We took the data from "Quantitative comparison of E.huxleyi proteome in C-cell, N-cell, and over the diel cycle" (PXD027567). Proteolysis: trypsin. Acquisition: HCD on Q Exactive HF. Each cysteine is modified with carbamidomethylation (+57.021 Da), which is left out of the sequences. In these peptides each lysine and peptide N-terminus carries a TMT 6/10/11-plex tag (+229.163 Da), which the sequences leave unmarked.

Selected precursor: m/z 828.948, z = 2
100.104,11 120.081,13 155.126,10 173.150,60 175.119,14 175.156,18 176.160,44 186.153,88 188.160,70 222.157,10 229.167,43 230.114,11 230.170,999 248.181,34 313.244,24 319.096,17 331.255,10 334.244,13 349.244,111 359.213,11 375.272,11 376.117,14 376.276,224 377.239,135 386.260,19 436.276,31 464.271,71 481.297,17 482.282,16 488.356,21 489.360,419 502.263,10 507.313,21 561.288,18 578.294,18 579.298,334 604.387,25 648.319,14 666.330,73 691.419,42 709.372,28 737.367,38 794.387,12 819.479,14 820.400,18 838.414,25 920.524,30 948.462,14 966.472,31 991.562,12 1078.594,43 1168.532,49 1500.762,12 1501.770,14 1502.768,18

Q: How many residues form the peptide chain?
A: Its length is 11 residues.

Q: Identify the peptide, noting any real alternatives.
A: FSDSATQSDLK
ID confidence: 99%

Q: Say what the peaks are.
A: 230.170 [intact tag], 489.360 [y2], 579.298 [b3], 376.276 [y1], 377.239 [b1], 349.244 [a1], 666.330 [b4], 464.271 [b2], 1168.532 [b9], 1078.594 [y8], 691.419 [y4], 737.367 [b5], 966.472 [b7], 436.276 [a2], 920.524 [y6], 709.372 [a5], 604.387 [y3], 838.414 [b6], 561.288 [b3-H2O], 820.400 [b6-H2O], 648.319 [b4-H2O], 819.479 [y5], 948.462 [b7-H2O], 120.081 [imm F], 991.562 [y7], 230.114 [internal TQ]

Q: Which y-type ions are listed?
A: y1, y2, y3, y4, y5, y6, y7 and y8.

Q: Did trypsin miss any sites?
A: Zero missed sites.